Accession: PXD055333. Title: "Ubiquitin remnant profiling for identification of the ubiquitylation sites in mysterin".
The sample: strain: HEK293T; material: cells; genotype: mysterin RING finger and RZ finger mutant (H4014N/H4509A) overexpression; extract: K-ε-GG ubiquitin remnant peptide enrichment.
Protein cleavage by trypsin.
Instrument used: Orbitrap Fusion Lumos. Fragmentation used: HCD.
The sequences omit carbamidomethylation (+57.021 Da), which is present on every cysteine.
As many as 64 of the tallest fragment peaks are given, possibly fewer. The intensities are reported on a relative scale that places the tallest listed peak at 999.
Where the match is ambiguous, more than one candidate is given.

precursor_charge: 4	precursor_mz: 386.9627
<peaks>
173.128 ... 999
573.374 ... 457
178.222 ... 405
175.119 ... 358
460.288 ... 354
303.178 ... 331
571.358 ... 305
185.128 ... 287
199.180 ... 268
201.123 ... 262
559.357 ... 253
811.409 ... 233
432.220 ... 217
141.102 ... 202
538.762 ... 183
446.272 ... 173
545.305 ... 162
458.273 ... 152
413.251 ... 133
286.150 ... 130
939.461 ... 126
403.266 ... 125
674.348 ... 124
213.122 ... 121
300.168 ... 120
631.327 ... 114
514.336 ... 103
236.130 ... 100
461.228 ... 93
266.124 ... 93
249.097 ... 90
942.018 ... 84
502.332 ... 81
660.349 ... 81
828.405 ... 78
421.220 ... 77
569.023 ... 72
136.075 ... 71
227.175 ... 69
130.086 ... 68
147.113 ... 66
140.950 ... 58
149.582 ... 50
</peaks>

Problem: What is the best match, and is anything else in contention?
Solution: LIK[GG]HQHELEQR (0.99)

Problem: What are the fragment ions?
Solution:
* 175.12 = y1
* 199.18 = a2
* 227.18 = b2
* 286.15 = y2-NH3
* 303.18 = y2
* 432.22 = y3
* 461.23 = y7-H2O++
* 538.76 = y8++
* 545.31 = y4
* 674.35 = y5
* 811.41 = y6
* 939.46 = y7

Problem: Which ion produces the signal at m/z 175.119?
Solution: m/z 175.119 is assigned as y1, that is, the last residue (R), charge 1+.